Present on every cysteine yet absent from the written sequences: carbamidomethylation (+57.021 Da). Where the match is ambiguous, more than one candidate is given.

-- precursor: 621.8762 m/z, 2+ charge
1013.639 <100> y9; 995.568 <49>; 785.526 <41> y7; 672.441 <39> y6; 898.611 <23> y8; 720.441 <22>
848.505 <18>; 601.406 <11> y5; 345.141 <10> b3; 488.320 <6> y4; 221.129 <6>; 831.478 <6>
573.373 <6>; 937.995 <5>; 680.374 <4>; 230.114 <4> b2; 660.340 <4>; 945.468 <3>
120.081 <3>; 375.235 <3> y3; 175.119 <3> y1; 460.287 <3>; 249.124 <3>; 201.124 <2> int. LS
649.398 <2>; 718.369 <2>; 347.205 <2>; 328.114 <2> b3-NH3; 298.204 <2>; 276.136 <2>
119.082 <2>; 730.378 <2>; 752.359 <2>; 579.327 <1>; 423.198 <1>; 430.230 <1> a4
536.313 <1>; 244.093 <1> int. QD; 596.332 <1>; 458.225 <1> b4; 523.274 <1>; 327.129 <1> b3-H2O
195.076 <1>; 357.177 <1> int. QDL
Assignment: TQDLLALLSLR (almost certain, 99%)
Modified residues: none
Formula: C55H99N15O17
Calculated monoisotopic mass: 1241.7343 Da
Bonds covered: 8 of 10
Observed mass: 1241.738 Da
Further peaks fit a co-eluting peptide: TFFQFLLATR, charge 2, m/z 622.35; its peaks: b2 249.124, y3 347.205, y4 460.287, y5 573.373, y6 720.441, y7 848.505, y8 995.568

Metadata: Species in the dataset: Homo sapiens and Toxoplasma gondii RH. Sample conditions: strain: RH AP2XII-1 mAID / AP2XI-2 mAID; material: infected human foreskin fibroblast cells; genotype: AP2XII-1 and AP2XI-2 conditional double knockdown (auxin-inducible degron); treatment: indole-3-acetic acid (AP2 depletion); time: 48 h; medium: DMEM with 10% fetal bovine serum. Enzyme: trypsin. The spectra were recorded on Q Exactive HF.